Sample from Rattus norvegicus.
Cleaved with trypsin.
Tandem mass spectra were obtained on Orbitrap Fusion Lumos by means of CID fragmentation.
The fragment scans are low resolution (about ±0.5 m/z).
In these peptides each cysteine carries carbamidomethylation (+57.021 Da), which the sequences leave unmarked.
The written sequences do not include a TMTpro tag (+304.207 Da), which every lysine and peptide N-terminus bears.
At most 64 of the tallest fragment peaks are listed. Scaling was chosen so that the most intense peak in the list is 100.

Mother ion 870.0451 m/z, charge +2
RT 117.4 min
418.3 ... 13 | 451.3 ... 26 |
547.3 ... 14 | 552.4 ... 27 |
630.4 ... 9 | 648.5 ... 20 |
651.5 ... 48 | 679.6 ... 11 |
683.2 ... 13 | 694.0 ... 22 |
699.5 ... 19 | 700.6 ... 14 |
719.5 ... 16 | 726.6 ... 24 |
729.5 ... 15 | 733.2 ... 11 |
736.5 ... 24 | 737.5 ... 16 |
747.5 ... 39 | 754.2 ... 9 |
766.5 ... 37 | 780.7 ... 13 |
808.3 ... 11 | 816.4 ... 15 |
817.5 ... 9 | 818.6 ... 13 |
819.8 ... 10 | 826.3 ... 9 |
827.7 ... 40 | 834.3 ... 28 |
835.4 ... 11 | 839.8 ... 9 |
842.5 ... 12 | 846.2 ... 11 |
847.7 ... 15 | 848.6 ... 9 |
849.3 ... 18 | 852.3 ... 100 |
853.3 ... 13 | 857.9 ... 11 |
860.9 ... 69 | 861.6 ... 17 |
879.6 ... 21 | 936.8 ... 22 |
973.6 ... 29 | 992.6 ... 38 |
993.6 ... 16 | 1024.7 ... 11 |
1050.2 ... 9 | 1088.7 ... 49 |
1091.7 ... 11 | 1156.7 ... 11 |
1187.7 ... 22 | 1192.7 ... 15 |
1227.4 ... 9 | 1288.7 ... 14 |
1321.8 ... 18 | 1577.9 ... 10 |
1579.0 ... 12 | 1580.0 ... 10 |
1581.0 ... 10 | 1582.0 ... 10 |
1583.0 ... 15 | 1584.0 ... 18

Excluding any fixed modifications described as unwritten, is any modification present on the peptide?
Nope.

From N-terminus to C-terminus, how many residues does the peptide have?
Length: 10 residues.

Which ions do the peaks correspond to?
y1 +K (451.3), y2 +T (552.4), y3 +V (651.5), y4 +D (766.5), y5 +L (879.6), y6 +I (992.6), y7 +V (1091.7), y8 +T (1192.7), y9 +E (1321.8), b1 +L (418.3), b2 +E (547.3), b3 +T (648.5), b4 +V (747.5), b6 +IL (973.6), b7 +D (1088.7), b8 +V (1187.7), b9 +T (1288.7), b3-H2O (630.4), b4-H2O (729.5), b5-H2O (842.5), a4 (719.5), precursor-H2O++ (860.9), y6 isotope (993.6)

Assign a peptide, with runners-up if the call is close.
1. LETVILDVTK, very strong

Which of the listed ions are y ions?
y1, y2, y3, y4, y5, y6, y7, y8 and y9.

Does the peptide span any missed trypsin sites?
No missed cleavages.

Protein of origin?
Retinol dehydrogenase 7 (Rdh7, P55006), residues 77 to 86 (not unique: other genes encoding it, 3).